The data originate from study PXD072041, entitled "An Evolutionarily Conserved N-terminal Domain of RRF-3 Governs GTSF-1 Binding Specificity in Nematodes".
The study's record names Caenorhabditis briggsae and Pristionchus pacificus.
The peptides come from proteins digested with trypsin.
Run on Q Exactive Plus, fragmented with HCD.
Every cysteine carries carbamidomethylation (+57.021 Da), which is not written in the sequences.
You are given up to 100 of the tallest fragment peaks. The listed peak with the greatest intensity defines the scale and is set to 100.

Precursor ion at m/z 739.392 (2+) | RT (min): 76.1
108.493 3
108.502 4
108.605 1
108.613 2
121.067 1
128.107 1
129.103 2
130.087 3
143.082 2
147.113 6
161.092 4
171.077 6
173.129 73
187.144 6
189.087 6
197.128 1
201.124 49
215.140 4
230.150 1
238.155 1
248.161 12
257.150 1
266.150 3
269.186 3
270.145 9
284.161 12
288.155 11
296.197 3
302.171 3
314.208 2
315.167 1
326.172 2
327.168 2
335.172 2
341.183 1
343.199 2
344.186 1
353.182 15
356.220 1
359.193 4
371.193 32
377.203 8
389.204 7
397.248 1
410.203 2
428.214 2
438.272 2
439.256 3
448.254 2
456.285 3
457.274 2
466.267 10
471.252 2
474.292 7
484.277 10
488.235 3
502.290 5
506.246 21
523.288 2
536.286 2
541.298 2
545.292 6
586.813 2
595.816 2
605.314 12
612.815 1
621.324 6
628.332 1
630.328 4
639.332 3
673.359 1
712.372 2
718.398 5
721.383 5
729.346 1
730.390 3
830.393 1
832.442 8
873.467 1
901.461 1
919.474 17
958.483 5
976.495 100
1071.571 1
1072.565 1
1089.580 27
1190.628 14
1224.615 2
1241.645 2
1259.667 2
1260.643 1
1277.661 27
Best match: SLSTLGSNLVEETK
How sure: confident, 99%
Formula: C62H108N16O25 | Bonds covered: 12 of 13 | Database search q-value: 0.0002 | Taxon: Pristionchus pacificus | Precursor neutral mass: 1476.769 Da
Fragment assignments:
  129.103 y1-H2O+
  130.087 y1-NH3+
  147.113 y1+
  161.092 int. ST-CO
  171.077 int. ST-H2O
  173.129 a2+
  187.144 int. TL-CO
  189.087 int. ST
  197.128 int. TL-H2O
  201.124 b2+
  215.140 int. TL
  230.150 y2-H2O+
  248.161 y2+
  270.145 b3-H2O+
  284.161 int. LST-H2O
  288.155 b3+
  302.171 int. LST
  315.167 int. SNL
  359.193 y3-H2O+
  371.193 b4-H2O+
  377.203 y3+
  389.204 b4+
  474.292 a5+
  484.277 b5-H2O+
  488.235 y4-H2O+
  502.290 b5+
  506.246 y4+
  536.286 y10-H2O++
  541.298 b6-H2O+
  545.292 y10++
  586.813 y11-H2O++
  595.816 y11++
  605.314 y5+
  628.332 b7-H2O+
  630.328 y12-H2O++
  639.332 y12++
  718.398 y6+
  730.390 precursor-H2O++
  832.442 y7+
  873.467 b9+
  901.461 y8-H2O+
  919.474 y8+
  958.483 y9-H2O+
  976.495 y9+
  1071.571 y10-H2O+
  1072.565 y10-H2O+ isotope
  1089.580 y10+
  1190.628 y11+
  1260.643 y12-NH3+
  1277.661 y12+